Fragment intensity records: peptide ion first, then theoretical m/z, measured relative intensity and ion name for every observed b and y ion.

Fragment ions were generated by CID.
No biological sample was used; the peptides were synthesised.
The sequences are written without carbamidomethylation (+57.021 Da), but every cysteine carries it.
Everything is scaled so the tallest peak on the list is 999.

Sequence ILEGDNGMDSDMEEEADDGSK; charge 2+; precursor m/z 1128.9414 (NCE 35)
356.2180 ... 18 = b3; 406.1932 ... 161 = y4
413.2395 ... 9 = b4; 521.2202 ... 230 = y5
528.2664 ... 100 = b5; 555.7164 ... 7 = y10 2+
592.2573 ... 411 = y6; 613.2299 ... 9 = y11 2+
642.3093 ... 93 = b6; 656.7459 ... 4 = y12 2+
699.3308 ... 52 = b7; 714.2594 ... 4 = y13 2+
721.2999 ... 410 = y7; 779.7796 ... 13 = y14 2+
830.3713 ... 104 = b8; 850.3425 ... 604 = y8
865.3118 ... 48 = y16 2+; 922.8253 ... 44 = y17 2+
945.3982 ... 296 = b9; 979.3851 ... 503 = y9
1032.4303 ... 76 = b10; 1072.3993 ... 214 = y20 2+
1110.4255 ... 591 = y10; 1147.4572 ... 154 = b11
1225.4525 ... 408 = y11; 1278.4977 ... 103 = b12
1312.4845 ... 834 = y12; 1407.5403 ... 182 = b13
1427.5115 ... 999 = y13; 1536.5829 ... 142 = b14
1558.5520 ... 234 = y14; 1615.5734 ... 539 = y15
1665.6255 ... 159 = b15; 1729.6163 ... 344 = y16
1736.6626 ... 113 = b16; 1844.6433 ... 96 = y17
1851.6896 ... 124 = b17; 1901.6648 ... 191 = y18
1966.7164 ... 154 = b18

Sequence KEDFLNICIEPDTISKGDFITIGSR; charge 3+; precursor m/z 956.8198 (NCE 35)
267.1557 ... 1 = y5 2+; 317.1658 ... 7 = b5 2+
319.1725 ... 33 = y3; 373.1718 ... 63 = b3
374.1872 ... 29 = b6 2+; 397.2320 ... 10 = y7 2+
432.2565 ... 36 = y4; 483.2562 ... 14 = y9 2+
520.2402 ... 69 = b4; 533.3042 ... 155 = y5
547.3036 ... 73 = y10 2+; 567.2866 ... 12 = b9 2+
590.8196 ... 240 = y11 2+; 633.3243 ... 137 = b5
646.3882 ... 105 = y6; 647.3617 ... 86 = y12 2+
680.3343 ... 20 = b11 2+; 697.8856 ... 465 = y13 2+
747.3672 ... 90 = b6; 755.3990 ... 40 = y14 2+
788.3716 ... 27 = b13 2+; 793.4567 ... 449 = y7
803.9254 ... 999 = y15 2+; 860.4512 ... 355 = b7
868.4467 ... 246 = y16 2+; 888.4296 ... 62 = b15 2+
908.4836 ... 220 = y8; 924.9887 ... 470 = y17 2+
965.5051 ... 677 = y9; 1005.0040 ... 789 = y18 2+
1020.4819 ... 72 = b8; 1038.5013 ... 194 = b18 2+
1061.5460 ... 349 = y19 2+; 1093.6000 ... 210 = y10
1112.0355 ... 37 = b19 2+; 1118.5675 ... 617 = y20 2+
1133.5659 ... 169 = b9; 1168.5776 ... 50 = b20 2+
1180.6321 ... 440 = y11; 1219.1014 ... 37 = b21 2+
1248.6438 ... 340 = y22 2+; 1262.6085 ... 419 = b10
1275.6434 ... 68 = b22 2+; 1293.7162 ... 66 = y12
1306.1572 ... 270 = y23 2+; 1347.6702 ... 14 = b24 2+
1359.6613 ... 14 = b11; 1370.6786 ... 275 = y24 2+
1394.7638 ... 74 = y13; 1474.6882 ... 143 = b12
1509.7908 ... 17 = y14; 1575.7360 ... 28 = b13
1606.8435 ... 130 = y15; 1688.8199 ... 47 = b14
1735.8861 ... 16 = y16; 1775.8521 ... 32 = b15
1848.9702 ... 5 = y17; 1903.9470 ... 2 = b16

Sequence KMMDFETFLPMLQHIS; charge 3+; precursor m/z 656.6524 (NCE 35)
219.1339 ... 12 = y2; 260.1427 ... 2 = b2
299.1714 ... 9 = y5 2+; 327.1429 ... 1 = b5 2+
356.1928 ... 50 = y3; 364.6916 ... 1 = y6 2+
391.1832 ... 5 = b3; 391.6642 ... 5 = b6 2+
413.2180 ... 546 = y7 2+; 442.1880 ... 11 = b7 2+
469.7600 ... 125 = y8 2+; 484.2514 ... 65 = y4
515.7223 ... 64 = b8 2+; 543.2943 ... 34 = y9 2+
572.2643 ... 432 = b9 2+; 593.8181 ... 18 = y10 2+
597.3355 ... 78 = y5; 620.7906 ... 52 = b10 2+
686.3109 ... 41 = b11 2+; 728.3760 ... 49 = y6
742.8530 ... 113 = b12 2+; 782.3212 ... 20 = b6
789.3871 ... 4 = y13 2+; 806.8823 ... 145 = b13 2+
825.4287 ... 999 = y7; 854.9073 ... 6 = y14 2+
875.4117 ... 313 = b14 2+; 883.3688 ... 34 = b7
920.4276 ... 24 = y15 2+; 931.9537 ... 312 = b15 2+
938.5128 ... 47 = y8; 1030.4373 ... 177 = b8
1085.5812 ... 8 = y9; 1143.5214 ... 279 = b9
1186.6289 ... 2 = y10; 1240.5741 ... 1 = b10
1371.6146 ... 4 = b11; 1612.7572 ... 1 = b13

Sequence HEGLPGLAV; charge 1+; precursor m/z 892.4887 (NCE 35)
267.1088 ... 57 = b2; 302.2074 ... 5 = y3
324.1302 ... 81 = b3; 359.2289 ... 6 = y4
437.2143 ... 619 = b4; 456.2816 ... 999 = y5
534.2671 ... 62 = b5; 569.3657 ... 86 = y6
591.2885 ... 116 = b6; 626.3872 ... 57 = y7
704.3726 ... 786 = b7; 755.4298 ... 59 = y8
775.4097 ... 907 = b8